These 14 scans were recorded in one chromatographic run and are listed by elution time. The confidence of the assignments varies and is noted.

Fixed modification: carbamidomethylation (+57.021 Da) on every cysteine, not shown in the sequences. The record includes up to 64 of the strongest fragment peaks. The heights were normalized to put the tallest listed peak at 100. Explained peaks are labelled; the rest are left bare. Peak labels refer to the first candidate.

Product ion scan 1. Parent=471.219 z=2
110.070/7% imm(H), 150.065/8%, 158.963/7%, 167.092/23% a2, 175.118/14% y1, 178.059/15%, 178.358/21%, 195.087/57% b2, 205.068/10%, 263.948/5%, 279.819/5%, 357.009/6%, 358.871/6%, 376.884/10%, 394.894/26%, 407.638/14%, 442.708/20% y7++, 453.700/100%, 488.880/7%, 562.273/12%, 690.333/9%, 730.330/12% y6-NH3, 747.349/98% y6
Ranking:
1. GHLCGNQR: low
Precursor neutral mass: 940.423 Da

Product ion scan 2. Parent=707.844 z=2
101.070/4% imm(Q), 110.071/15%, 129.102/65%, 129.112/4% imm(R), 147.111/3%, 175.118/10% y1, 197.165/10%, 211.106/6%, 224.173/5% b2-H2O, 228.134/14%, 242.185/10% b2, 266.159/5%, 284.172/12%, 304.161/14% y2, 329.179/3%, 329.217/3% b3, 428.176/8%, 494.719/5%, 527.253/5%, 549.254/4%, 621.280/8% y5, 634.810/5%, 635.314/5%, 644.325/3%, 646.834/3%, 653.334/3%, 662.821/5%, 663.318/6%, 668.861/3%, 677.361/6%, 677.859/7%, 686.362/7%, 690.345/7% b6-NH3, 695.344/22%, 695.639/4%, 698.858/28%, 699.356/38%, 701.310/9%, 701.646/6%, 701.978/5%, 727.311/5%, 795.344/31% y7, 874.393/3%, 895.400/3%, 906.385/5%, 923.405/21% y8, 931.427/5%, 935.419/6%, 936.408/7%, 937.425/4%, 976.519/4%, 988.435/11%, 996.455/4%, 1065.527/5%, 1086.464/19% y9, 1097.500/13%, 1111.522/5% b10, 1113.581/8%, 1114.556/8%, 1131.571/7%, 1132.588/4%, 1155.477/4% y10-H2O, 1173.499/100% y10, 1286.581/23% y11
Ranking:
1. KISYQSSSTEER: high
Formula: C58H95N17O24
Calculated monoisotopic mass: 1413.6736 Da
Precursor neutral mass: 1413.673 Da

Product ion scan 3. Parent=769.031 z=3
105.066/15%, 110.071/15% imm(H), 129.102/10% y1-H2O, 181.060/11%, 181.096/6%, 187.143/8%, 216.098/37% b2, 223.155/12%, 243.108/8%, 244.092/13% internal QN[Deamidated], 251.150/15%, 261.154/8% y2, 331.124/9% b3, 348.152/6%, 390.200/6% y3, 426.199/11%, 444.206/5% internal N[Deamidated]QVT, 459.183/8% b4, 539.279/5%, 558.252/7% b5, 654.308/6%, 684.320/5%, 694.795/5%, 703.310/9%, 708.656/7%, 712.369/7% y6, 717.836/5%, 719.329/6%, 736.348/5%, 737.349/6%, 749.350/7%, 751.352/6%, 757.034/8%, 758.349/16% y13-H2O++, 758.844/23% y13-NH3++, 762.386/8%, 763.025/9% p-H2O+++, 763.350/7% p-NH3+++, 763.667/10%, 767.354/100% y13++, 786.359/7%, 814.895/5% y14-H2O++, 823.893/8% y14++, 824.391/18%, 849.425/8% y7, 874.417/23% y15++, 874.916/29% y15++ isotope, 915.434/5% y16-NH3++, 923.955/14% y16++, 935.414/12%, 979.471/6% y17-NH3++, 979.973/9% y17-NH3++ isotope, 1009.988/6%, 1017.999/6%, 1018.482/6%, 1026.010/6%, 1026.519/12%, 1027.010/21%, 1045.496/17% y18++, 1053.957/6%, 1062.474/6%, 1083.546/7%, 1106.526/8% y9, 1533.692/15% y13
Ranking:
1. SQN[Deamidated]QVTIPSQDQEHGHKENK: fairly high
Formula: C94H149N31O37
Calculated monoisotopic mass: 2304.0731 Da
Species: Homo sapiens
Precursor neutral mass: 2304.071 Da

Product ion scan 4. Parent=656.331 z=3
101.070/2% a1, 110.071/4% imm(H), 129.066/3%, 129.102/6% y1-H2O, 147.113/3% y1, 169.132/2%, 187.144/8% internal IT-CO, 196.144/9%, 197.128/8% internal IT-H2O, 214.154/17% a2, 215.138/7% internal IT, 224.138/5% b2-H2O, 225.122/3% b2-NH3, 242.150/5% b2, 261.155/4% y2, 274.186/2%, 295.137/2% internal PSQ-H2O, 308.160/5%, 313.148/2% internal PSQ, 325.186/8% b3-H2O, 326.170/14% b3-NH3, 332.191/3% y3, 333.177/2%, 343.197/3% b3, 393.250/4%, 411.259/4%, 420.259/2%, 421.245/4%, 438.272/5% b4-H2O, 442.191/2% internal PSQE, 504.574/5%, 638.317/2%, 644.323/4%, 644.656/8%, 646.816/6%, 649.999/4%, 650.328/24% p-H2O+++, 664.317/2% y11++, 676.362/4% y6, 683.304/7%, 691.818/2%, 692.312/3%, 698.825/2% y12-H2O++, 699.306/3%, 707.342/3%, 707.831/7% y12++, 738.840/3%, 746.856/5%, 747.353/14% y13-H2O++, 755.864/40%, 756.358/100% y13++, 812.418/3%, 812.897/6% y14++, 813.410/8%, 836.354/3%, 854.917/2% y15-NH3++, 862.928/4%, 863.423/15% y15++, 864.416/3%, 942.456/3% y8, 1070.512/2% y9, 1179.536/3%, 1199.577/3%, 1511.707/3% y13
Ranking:
1. QITIPSQEQEHSQ[Deamidated]KANK: medium
2. QITIPSQEQEHSQKAN[Deamidated]K: very low
Species: Homo sapiens
Precursor neutral mass: 1965.971 Da

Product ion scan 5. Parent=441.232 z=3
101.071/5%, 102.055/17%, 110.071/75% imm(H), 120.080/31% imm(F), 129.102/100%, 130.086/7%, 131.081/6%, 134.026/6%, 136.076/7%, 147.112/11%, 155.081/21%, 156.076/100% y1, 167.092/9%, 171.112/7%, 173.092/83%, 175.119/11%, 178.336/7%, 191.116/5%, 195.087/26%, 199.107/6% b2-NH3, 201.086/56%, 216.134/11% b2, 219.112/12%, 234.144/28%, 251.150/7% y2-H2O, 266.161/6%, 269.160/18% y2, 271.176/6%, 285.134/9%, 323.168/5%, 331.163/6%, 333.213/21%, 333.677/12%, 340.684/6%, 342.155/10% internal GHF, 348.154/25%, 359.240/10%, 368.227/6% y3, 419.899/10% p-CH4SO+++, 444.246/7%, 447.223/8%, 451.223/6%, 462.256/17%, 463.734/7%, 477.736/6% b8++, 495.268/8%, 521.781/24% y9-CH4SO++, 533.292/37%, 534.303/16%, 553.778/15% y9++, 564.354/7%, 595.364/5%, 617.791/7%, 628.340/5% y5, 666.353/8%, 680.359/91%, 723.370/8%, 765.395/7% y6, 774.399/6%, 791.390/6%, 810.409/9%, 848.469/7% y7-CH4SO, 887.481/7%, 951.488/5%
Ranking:
1. SKGHFHM[Oxidation]IVIH: fairly high
Formula: C60H92N18O14S
Calculated monoisotopic mass: 1320.6761 Da
Species: Homo sapiens
Precursor neutral mass: 1320.674 Da

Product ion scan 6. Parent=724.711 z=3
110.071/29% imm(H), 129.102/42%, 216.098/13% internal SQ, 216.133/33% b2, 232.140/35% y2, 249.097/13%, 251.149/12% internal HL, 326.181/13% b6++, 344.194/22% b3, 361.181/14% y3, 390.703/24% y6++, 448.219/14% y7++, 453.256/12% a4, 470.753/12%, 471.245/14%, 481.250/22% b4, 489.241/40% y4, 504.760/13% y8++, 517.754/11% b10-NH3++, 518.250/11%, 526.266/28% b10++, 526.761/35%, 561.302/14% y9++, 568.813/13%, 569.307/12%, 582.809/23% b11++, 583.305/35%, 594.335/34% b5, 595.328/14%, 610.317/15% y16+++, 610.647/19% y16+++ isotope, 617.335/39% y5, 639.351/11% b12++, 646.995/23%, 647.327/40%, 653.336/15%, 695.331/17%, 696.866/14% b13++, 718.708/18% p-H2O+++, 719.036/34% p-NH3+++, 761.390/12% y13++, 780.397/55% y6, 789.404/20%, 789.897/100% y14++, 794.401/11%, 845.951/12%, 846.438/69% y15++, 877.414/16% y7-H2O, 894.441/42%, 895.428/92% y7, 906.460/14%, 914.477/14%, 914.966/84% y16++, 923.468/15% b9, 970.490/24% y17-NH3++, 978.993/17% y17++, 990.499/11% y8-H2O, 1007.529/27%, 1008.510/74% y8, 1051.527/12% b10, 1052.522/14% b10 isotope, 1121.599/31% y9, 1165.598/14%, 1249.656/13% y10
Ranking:
1. SKQHLGGSQQLLN[Deamidated]YKQEGR: high
Formula: C92H150N30O31
Calculated monoisotopic mass: 2171.1083 Da
Species: Homo sapiens
Precursor neutral mass: 2171.111 Da

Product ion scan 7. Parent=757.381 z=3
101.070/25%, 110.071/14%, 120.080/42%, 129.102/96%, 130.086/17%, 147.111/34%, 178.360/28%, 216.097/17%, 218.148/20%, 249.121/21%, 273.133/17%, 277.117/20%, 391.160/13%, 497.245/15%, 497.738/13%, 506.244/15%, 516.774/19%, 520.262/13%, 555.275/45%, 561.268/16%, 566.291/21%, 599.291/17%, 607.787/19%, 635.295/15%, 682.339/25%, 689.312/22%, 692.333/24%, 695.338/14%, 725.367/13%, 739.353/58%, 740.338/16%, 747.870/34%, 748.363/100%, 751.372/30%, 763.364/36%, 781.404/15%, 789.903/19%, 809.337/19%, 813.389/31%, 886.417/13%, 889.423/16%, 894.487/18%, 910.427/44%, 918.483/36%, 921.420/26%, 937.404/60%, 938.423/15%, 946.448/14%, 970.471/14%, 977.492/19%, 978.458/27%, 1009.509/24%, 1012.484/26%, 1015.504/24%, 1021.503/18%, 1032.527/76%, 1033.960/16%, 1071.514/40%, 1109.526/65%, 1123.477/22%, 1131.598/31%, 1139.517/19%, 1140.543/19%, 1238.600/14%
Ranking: no reliable match
Precursor neutral mass: 2269.121 Da

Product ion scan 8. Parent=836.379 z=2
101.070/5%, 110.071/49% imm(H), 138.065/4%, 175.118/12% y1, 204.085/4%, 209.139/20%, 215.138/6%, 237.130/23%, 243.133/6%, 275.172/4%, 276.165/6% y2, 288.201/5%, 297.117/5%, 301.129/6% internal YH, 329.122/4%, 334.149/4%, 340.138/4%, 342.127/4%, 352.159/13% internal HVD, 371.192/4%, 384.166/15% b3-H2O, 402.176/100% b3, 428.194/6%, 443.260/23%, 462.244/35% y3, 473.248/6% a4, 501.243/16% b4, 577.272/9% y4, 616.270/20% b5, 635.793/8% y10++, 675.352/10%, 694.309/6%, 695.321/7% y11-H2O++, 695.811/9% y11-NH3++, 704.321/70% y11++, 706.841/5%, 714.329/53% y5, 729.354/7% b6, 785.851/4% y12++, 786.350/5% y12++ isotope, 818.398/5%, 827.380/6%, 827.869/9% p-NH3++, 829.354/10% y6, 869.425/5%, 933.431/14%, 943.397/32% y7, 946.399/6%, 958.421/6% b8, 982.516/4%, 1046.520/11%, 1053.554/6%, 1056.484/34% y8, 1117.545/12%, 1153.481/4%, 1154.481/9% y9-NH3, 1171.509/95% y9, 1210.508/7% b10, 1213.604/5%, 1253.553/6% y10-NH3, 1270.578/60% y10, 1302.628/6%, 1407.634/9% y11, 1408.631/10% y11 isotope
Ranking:
1. TYHVDINDHDWTR: high
Formula: C73H102N22O24
Calculated monoisotopic mass: 1670.7437 Da
Species: Homo sapiens
Precursor neutral mass: 1670.743 Da

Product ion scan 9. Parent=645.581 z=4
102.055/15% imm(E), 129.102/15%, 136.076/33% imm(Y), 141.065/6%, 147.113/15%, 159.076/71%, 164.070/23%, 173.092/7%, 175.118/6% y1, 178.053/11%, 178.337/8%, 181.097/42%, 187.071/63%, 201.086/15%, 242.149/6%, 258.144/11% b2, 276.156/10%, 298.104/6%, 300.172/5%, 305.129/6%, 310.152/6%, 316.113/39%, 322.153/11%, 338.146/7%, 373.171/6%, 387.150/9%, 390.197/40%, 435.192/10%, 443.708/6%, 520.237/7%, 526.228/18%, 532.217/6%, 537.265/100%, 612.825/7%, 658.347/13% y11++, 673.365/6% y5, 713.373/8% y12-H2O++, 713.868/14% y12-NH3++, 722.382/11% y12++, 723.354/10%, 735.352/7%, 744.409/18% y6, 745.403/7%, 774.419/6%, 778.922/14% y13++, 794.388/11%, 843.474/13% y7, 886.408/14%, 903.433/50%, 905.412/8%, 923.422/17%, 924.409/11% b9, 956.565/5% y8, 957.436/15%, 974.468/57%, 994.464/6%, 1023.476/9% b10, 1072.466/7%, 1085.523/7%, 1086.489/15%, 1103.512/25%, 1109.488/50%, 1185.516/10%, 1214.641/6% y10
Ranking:
1. KQ[Deamidated]GGSQSSYVLQTEELVANKQQR: medium
2. KQGGSQ[Deamidated]SSYVLQTEELVANKQQR: very low
Species: Homo sapiens
Precursor neutral mass: 2578.295 Da

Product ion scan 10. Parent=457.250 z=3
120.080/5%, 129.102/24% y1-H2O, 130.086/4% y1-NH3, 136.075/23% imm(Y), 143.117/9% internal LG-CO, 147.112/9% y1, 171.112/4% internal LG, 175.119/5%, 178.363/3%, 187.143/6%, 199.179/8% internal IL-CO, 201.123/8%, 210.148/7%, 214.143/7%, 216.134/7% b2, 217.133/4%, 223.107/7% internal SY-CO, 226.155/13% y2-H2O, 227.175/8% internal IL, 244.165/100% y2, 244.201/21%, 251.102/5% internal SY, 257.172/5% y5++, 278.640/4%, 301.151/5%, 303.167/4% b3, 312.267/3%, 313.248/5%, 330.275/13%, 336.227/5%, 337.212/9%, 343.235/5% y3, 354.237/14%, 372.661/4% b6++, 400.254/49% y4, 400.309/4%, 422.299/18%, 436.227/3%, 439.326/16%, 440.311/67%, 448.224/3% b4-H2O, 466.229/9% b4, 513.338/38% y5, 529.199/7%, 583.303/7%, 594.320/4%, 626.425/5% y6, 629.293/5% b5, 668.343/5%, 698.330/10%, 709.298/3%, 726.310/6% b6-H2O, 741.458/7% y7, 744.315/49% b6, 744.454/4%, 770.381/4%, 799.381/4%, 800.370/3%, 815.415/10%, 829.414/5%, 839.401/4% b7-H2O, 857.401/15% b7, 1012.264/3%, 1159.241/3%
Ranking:
1. SKSYYDILGVPK: high
Formula: C64H100N14O19
Calculated monoisotopic mass: 1368.7289 Da
Species: Homo sapiens
Precursor neutral mass: 1368.728 Da

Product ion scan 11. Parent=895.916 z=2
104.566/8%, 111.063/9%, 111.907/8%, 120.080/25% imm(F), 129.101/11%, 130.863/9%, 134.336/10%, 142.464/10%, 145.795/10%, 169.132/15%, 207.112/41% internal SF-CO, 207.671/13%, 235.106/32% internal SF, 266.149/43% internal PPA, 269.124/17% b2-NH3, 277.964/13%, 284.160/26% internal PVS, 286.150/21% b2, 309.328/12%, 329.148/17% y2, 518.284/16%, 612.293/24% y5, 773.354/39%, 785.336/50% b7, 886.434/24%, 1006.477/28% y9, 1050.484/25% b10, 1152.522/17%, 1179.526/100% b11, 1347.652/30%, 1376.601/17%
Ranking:
1. ERPGSEEPPAEPVSFY: fairly high
Formula: C80H115N19O28
Calculated monoisotopic mass: 1789.8159 Da
Species: Homo sapiens
Precursor neutral mass: 1789.817 Da

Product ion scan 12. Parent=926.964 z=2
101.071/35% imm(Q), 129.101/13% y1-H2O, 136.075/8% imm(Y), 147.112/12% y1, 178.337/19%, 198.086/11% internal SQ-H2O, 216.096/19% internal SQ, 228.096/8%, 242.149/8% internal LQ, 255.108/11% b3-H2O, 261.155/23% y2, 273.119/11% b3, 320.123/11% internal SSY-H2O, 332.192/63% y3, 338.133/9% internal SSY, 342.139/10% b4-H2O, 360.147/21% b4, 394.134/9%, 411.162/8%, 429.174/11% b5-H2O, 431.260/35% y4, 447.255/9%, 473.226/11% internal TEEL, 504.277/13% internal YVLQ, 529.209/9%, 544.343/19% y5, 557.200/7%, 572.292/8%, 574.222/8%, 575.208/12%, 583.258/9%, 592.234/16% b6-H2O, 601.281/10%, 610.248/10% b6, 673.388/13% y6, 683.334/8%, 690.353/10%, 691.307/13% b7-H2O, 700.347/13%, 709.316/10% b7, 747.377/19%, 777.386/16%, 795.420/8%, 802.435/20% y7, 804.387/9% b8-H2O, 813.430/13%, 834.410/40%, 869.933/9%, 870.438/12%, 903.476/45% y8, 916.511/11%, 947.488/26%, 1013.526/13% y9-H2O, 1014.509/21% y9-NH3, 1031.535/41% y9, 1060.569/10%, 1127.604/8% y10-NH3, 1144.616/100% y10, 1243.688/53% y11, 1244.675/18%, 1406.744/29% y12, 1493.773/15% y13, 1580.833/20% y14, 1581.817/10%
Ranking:
1. GSQSSYVLQTEELVANK: high
Formula: C79H129N21O30
Calculated monoisotopic mass: 1851.9214 Da
Species: Homo sapiens
Precursor neutral mass: 1851.913 Da

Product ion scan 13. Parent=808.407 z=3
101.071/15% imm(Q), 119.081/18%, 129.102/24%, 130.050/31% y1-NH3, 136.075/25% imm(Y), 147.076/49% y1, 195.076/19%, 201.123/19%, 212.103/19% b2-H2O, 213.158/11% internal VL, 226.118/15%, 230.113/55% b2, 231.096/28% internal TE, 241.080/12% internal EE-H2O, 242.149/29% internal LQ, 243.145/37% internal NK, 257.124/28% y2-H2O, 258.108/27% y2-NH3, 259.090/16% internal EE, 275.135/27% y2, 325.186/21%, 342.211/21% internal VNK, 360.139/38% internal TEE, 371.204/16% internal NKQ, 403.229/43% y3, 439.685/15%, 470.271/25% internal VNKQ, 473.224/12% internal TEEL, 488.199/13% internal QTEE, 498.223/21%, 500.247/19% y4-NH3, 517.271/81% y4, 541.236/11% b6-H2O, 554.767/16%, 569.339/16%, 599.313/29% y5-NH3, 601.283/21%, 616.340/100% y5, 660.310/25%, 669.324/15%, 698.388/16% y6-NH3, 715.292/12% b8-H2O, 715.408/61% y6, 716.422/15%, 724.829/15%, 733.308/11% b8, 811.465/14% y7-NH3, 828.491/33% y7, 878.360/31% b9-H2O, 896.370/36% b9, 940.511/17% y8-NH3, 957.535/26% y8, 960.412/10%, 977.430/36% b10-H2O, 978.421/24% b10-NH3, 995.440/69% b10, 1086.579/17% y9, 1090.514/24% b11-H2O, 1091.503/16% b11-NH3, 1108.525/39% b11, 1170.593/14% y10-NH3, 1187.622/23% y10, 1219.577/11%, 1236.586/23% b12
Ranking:
1. TQGGSQSSYVLQTEELVVNKQQ: high
Formula: C102H167N29O39
Calculated monoisotopic mass: 2422.1976 Da
Species: Homo sapiens
Precursor neutral mass: 2422.199 Da

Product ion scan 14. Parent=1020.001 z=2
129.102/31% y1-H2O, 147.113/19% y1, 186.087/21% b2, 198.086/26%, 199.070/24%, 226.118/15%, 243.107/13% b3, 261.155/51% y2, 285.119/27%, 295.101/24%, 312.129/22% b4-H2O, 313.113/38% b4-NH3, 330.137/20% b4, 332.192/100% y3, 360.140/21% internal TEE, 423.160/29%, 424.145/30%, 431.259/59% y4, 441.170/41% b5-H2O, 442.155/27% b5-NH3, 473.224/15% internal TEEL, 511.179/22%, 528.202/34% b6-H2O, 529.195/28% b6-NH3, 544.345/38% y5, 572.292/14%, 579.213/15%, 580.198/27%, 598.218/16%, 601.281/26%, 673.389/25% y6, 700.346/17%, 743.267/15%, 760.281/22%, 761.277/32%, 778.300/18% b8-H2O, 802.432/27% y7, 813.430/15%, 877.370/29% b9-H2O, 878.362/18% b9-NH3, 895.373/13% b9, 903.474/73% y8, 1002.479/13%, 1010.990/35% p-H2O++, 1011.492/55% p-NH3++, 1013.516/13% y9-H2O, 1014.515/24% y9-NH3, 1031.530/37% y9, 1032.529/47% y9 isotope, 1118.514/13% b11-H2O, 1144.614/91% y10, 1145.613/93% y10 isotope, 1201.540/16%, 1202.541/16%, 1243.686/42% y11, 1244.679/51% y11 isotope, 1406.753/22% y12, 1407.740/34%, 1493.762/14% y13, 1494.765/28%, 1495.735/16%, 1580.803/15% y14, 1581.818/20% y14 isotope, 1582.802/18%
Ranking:
1. QGGSQ[Deamidated]SSYVLQTEELVANK: high
Formula: C86H139N23O34
Calculated monoisotopic mass: 2037.9855 Da
Species: Homo sapiens
Precursor neutral mass: 2037.987 Da

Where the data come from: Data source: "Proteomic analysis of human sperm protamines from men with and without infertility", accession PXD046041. The biological source of the sample is Homo sapiens. The study assesses protamine isoforms and post-translational modifications in human sperm to find how they differ in infertile men with reduced sperm motility or low sperm count. Sperm from fertile normozoospermic men, infertile asthenozoospermic men and infertile oligoasthenoteratozoospermic men were analysed by top-down and bottom-up LC-MS. These bottom-up runs digest gel-isolated protamine bands with trypsin, chymotrypsin or elastase. Recorded for this sample: material: sperm; extract: acid-extracted protamines, gel bands of protamine 1 and 2. The digest was prepared with trypsin. The mass spectrometer used for acquisition was Orbitrap Fusion Lumos.